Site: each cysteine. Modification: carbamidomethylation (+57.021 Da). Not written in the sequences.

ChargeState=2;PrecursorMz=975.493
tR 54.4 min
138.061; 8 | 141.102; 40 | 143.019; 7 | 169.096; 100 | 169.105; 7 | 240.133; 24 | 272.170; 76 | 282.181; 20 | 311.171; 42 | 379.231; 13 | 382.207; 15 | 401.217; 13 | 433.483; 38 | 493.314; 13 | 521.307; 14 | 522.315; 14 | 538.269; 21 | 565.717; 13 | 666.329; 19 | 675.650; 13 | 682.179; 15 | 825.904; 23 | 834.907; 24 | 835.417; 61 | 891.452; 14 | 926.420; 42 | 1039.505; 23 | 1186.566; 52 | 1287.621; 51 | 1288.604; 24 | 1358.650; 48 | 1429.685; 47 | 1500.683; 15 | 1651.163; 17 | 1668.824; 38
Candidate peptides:
1. PALPAAAATFLMEQHEPR (confidence 99%)
PTMs: none; Formula: C87H136N24O25S; Intensity explained: 77%; Observed mass: 1948.971 Da; Order not shown by the fragments: P1-A2, M12-E13, P17-R18
Identified fragments: 272.170 [y2]; 401.217 [y3]; 538.269 [y4]; 666.329 [y5]; 926.420 [y7]; 1039.505 [y8]; 1186.566 [y9]; 1287.621 [y10]; 1358.650 [y11]; 1429.685 [y12]; 1668.824 [y15]; 834.907 [y15++]; 891.452 [y16++]; 169.096 [b2]; 282.181 [b3]; 379.231 [b4]; 521.307 [b6]; 825.904 [y15-H2O++]; 141.102 [a2]; 493.314 [a6]; 240.133 [PAA internal]; 311.171 [PAAA internal]; 382.207 [PAAAA internal]

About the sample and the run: Species of origin: Homo sapiens. Fragmented using HCD.